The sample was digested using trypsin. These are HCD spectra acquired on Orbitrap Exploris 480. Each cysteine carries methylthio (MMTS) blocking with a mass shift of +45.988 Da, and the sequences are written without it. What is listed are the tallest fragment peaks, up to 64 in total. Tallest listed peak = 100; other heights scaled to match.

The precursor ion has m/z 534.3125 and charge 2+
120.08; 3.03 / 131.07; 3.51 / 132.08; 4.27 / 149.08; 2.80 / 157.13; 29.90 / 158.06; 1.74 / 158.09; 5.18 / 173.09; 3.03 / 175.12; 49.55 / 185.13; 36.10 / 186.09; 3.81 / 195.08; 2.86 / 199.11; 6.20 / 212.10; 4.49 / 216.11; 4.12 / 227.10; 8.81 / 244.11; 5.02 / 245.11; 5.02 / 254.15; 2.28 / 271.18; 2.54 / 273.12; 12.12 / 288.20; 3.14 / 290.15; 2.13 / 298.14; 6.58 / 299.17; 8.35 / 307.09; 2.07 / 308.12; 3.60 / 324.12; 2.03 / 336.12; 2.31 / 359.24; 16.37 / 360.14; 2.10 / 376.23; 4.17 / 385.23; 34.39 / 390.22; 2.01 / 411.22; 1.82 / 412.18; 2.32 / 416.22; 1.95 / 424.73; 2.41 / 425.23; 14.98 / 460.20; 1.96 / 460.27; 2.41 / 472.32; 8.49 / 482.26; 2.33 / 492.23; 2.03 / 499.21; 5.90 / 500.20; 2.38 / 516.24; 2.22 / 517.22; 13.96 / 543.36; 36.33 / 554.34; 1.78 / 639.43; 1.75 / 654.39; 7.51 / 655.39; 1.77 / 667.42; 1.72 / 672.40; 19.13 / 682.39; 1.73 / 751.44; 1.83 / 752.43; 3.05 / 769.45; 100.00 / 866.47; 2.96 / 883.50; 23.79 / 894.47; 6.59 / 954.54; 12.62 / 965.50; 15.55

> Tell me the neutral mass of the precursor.
M = (m/z − 1.00728) × 2 = 1066.610 Da.

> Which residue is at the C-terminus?
Arginine, R.

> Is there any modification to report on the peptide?
No, nothing to report.

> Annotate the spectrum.
y1+ +R	175.12
y2+ +I	288.20
y3+ +A	359.24
y4+ +I	472.32
y5+ +A	543.36
y6+ +E	672.40
y7+ +P	769.45
y7++	385.23
y8+ +N	883.50
y9+ +A	954.54
b2+ +LA	185.13
b3+ +N	299.17
y1-NH3+	158.09
y6-H2O+	654.39
y7-H2O+	751.44
y7-NH3+	752.43
y7-H2O++	376.23
y8-NH3+	866.47
a2+	157.13
a3+	271.18
int(AN)	186.09
int(PE-CO)	199.11
int(NP)	212.10
int(PE)	227.10
int(PEA)	298.14
int(PEAI)	411.22
int(ANPE)	412.18
int(PEAIA)	482.26

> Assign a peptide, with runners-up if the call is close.
LANPEAIAIR (confidence 0.99)

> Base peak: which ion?
It is y7+ at m/z 769.45: the last 7 residues (PEAIAIR), charge 1+.

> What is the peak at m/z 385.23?
The m/z 385.23 peak is y7++, meaning the last 7 residues (PEAIAIR), charge 2+.

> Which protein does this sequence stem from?
Uncharacterized protein (AXG93_3556s1030, A0A176WJB8), residues 378 to 387.